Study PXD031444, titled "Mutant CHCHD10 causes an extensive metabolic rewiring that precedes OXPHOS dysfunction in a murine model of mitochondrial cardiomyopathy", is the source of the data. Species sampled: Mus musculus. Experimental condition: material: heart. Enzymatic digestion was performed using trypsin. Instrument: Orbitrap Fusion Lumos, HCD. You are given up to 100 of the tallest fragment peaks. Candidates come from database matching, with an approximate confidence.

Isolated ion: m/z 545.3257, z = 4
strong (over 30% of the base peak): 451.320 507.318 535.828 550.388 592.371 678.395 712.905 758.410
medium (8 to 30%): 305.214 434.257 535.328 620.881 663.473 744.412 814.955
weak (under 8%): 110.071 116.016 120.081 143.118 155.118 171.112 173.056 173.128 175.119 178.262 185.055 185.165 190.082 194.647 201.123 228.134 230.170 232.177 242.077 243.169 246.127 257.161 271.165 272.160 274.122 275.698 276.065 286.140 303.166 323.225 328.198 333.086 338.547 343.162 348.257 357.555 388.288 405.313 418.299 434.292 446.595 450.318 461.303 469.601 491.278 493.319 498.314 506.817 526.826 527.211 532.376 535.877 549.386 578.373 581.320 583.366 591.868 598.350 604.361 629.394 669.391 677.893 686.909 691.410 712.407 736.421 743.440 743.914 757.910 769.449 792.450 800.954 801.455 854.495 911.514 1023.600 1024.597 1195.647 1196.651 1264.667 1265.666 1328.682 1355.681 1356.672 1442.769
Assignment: [TMTpro]-EFK[TMTpro]GLGDC[Carbamidomethyl]LVK[TMTpro]
Certainty: 99%
Mods: a TMTpro tag on the N-terminus, a TMTpro tag on K3, carbamidomethylation on C8 and a TMTpro tag on K11
Molecular formula: C80[13C]21H167N17[15N]6O26S
Monoisotopic mass: 2177.2700 Da
Bonds covered: 10 of 10
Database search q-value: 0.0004
Precursor neutral mass: 2177.274 Da
Order taken from the database: none
Fragment ions: 451.320 y1; 550.388 y2; 535.828 b4++; 678.395 b7++; 758.410 b8++; 592.371 b5++; 507.318 b3++; 620.881 b6++; 434.257 b1; 663.473 y3; 814.955 b9++; 305.214 intact tag; 120.081 immonium F; 526.826 b4-H2O++; 498.314 b3-H2O++; 275.698 y2++; 173.056 internal-GD; 171.112 internal-GL; 333.086 internal-GDC[Carbamidomethyl]; 246.127 internal-C[Carbamidomethyl]L-CO; 143.118 internal-GL-CO; 343.162 internal-GLGD; 581.320 b2; 276.065 internal-DC[Carbamidomethyl]; 669.391 b7-H2O++; 583.366 b5-H2O++; 286.140 internal-LGD; 228.134 internal-GLG; 434.292 y1-NH3; 274.122 internal-C[Carbamidomethyl]L; 532.376 y2-H2O